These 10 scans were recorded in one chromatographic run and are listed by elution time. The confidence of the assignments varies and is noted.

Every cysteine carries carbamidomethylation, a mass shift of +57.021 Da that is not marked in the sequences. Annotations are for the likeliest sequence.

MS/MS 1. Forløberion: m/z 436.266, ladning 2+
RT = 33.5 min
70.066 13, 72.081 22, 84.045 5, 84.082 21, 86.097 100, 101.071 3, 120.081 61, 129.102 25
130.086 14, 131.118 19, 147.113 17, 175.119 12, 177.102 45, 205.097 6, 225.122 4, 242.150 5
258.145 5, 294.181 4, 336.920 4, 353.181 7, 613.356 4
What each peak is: none made
Top hit: no confident match

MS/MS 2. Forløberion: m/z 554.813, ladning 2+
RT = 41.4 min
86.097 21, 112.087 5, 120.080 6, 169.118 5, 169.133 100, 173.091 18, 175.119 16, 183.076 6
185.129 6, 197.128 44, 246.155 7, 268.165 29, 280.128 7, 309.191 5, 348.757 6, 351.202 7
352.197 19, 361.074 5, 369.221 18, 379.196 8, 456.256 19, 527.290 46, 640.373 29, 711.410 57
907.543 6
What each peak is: none made
Top hit: unidentified

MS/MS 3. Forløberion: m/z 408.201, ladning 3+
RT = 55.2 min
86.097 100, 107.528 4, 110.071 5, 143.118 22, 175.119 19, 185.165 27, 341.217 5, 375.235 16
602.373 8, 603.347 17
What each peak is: none made
Top hit: unidentified

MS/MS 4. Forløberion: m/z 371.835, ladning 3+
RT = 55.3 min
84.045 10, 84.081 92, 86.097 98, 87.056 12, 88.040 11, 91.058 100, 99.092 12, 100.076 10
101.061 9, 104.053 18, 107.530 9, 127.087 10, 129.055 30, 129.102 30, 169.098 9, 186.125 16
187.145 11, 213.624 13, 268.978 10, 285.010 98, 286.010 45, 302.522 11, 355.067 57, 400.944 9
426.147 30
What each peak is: none made
Top hit: unassigned

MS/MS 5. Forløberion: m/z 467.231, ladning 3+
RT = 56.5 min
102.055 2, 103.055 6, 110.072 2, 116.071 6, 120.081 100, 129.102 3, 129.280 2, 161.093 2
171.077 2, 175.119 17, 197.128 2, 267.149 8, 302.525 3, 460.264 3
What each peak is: 110.072 -> Imm-H, 175.119 -> y1
Top hit: TTDPTGVHTDVTR
Probability: 30%
Runners-up: none found

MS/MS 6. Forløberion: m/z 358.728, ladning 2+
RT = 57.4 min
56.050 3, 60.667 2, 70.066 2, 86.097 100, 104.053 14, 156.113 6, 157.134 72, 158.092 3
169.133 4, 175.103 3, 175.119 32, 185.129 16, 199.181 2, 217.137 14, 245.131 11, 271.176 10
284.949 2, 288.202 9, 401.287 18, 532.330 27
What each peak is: none made
Top hit: not identified

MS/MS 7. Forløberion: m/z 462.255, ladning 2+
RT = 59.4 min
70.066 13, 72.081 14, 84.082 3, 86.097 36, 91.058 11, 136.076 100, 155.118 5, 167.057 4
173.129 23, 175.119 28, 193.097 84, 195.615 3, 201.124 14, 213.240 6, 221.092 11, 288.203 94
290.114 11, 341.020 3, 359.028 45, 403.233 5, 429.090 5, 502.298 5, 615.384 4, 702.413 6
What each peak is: none made
Top hit: unassigned

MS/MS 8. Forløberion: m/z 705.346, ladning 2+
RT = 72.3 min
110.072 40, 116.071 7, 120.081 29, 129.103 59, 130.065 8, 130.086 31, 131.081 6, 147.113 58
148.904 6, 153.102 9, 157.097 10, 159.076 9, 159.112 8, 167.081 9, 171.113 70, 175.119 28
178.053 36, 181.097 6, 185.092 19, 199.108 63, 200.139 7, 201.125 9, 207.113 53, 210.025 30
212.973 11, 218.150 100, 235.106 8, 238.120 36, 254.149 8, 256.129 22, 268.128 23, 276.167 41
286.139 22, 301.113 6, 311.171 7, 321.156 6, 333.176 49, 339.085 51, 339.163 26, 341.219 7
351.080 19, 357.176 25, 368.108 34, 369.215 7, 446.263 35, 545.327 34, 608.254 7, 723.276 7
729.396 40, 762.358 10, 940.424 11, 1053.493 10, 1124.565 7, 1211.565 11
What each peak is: 120.081 -> Imm-F, 153.102 -> b2-H2O, 171.113 -> b2, 175.119 -> y1, 268.128 -> b3-H2O, 286.139 -> b3, 339.163 -> b4-H2O, 357.176 -> b4
Top hit: AVDAFQAM(ox)SQGLR
Probability: 60%
Runners-up: none found

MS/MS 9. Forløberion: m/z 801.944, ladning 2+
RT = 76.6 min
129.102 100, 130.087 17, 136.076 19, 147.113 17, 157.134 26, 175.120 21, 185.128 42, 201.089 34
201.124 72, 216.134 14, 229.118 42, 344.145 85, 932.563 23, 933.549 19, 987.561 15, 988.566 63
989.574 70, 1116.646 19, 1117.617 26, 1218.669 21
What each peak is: none made
Top hit: no confident match

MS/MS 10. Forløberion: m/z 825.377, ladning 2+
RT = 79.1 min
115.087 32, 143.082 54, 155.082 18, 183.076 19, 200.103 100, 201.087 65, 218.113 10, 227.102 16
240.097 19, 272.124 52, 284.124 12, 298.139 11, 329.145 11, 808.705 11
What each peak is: 115.087 -> a2, 143.082 -> b2, 155.082 -> int. GP, 200.103 -> y2-H2O, 201.087 -> y2-NH3, 218.113 -> y2, 227.102 -> int. PE, 272.124 -> b3, 284.124 -> int. GPE, 298.139 -> int. PEA, 329.145 -> int. AEQ
Top hit: AAEIGPEAYMAEQAQA
Probability: 60%
Runners-up: none found

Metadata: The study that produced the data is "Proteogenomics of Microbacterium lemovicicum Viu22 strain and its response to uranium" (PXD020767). In terms of species, the sample is from Microbacterium sp. LEw-1055. Conditions of this sample: strain: Viu22. Protease for the digest: trypsin. MS used: Q Exactive HF.